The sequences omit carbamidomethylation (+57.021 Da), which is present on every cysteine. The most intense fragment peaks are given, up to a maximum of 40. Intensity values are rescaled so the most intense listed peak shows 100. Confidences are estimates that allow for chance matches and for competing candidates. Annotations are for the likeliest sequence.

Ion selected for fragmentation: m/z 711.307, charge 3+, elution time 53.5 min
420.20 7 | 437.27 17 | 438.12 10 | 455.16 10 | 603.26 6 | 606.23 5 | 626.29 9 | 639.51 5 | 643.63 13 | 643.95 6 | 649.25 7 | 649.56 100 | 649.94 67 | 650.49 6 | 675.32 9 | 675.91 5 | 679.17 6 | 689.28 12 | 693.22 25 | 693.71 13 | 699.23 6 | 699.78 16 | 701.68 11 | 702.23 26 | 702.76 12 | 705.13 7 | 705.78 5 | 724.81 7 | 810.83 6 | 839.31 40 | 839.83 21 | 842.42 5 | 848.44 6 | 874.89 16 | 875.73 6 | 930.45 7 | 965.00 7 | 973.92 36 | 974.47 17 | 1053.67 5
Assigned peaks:
* 675.32 = y12++
* 724.81 = y13++
* 810.83 = y15++
* 839.31 = y16++
* 874.89 = y17++
* 973.92 = y19++
* 649.56 = y19+++
* 455.16 = b5
* 842.42 = y7-NH3
* 965.00 = y19-H2O++
* 437.27 = b5-H2O
Leading candidate: ANPTAGGDVNDGGFHGDNFNR (90%)
Mods: none | Calculated mass: 2130.9104 Da | Share of listed intensity explained: 42% | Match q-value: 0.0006 | Organism: Prymnesium parvum | Neutral mass: 2130.899 Da

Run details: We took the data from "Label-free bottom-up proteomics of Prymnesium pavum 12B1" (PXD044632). Sample organism: Prymnesium parvum. Lyophilized cells lysed in urea/SDS buffer, sonicated, reduced (DTT), alkylated (IAA), trypsin digested; nanoLC C18 (150 mm) 183-min gradient, Orbitrap Fusion positive mode, data-dependent HCD with ion-trap MS2. The sample: strain: 12B1; material: lyophilized cell pellet; extract: tryptic peptides (urea/SDS lysate). The digestion used trypsin. Which instrument and fragmentation? Orbitrap Fusion and CID. MS2 resolution: low (0.5 m/z tolerance).